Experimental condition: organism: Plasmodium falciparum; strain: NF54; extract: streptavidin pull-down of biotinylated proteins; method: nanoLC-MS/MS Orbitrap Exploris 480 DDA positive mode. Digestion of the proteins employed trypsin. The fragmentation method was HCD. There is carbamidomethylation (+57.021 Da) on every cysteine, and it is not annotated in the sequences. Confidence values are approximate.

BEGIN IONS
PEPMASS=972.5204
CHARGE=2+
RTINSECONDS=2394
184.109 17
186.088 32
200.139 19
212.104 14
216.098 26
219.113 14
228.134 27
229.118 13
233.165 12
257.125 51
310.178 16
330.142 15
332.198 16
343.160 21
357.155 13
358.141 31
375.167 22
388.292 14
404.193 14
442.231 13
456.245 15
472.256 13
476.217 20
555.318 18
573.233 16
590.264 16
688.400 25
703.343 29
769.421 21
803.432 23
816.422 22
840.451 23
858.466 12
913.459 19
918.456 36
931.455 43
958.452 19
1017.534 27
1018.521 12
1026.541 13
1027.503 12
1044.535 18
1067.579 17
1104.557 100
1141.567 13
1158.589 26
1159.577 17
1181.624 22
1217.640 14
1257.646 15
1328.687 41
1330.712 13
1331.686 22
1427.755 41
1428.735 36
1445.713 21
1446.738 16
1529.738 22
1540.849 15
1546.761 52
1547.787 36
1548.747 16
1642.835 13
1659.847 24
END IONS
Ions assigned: 310.178 [y2 +YK]; 769.421 [y7]; 840.451 [y8 +A]; 1067.579 [y10 +NI]; 1181.624 [y11 +N]; 1328.687 [y12 +F]; 1427.755 [y13 +V]; 1540.849 [y14 +I]; 186.088 [b2 +GQ]; 257.125 [b3 +A]; 404.193 [b4 +F]; 1158.589 [b11-NH3]; 1331.686 [b13-H2O]; 332.198 [int. AFI]
Top candidate: GQAFIVFNNIASSTLAYK (confidence 99%)
Calculated monoisotopic mass: 1943.0153 Da
Probable second peptide in the scan: NPYTNILDINVITNNISVDDNADKIK, 3+, precursor 972.84. Ions: 212.104 [b2]; 375.167 [b3]; 388.292 [y3]; 476.217 [b4]; 590.264 [b5]; 688.400 [y6]; 703.343 [b6]; 803.432 [y7]; 918.456 [y8]; 931.455 [b8]; 1044.535 [b9]; 1104.557 [y10]; 1217.640 [y11]